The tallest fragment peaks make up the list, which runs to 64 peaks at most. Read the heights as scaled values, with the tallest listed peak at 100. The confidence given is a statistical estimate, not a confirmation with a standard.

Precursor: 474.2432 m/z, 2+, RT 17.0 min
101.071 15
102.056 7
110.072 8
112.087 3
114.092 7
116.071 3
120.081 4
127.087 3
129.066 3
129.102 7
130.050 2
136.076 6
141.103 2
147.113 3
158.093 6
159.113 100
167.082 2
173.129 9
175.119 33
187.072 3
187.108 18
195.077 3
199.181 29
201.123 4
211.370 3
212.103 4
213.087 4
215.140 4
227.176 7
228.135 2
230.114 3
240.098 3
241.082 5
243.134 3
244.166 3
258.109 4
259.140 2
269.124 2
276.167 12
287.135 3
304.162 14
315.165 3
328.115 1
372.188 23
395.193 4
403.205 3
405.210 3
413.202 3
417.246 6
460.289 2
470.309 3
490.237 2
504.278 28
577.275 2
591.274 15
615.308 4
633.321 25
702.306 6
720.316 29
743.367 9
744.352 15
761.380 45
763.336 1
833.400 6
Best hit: SVQESLER (99%)
Precursor mass error: -0.1 ppm
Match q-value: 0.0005
Observed mass: 946.472 Da
Termini: one end was not made by the enzyme
Residues the ladder does not order: S1-V2
Assigned peaks: y1 +R (175.119), y2 +E (304.162), y3 +L (417.246), y4 +S (504.278), y5 +E (633.321), y6 +Q (761.380), b2 +SV (187.108), b3 +Q (315.165), y1-NH3 (158.093), y2-NH3 (287.135), y5-H2O (615.308), y6-H2O (743.367), y6-NH3 (744.352), y6-H2O 2+ (372.188), a2 (159.113), internal-SL-CO (173.129), internal-SL (201.123), internal-LE-CO (215.140), internal-VQ (228.135), internal-QE-CO (230.114), internal-QE-H2O (240.098), internal-LE (243.134), internal-QE (258.109), Q immonium (101.071), E immonium (102.056), R-NH3 immonium (112.087)

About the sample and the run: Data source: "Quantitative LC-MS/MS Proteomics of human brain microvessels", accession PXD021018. Sample source (organism): Homo sapiens. Label-free quantitative proteomics of microvessels isolated from human brain samples to measure drug-metabolizing enzymes, transporters and other proteins for use in physiologically based pharmacokinetic models. The samples are individual donor brains. Recorded for this sample: material: brain microvessels; extract: tryptic peptides (FASP). Enzyme used for proteolysis: trypsin. Instrument: Q Exactive HF, HCD.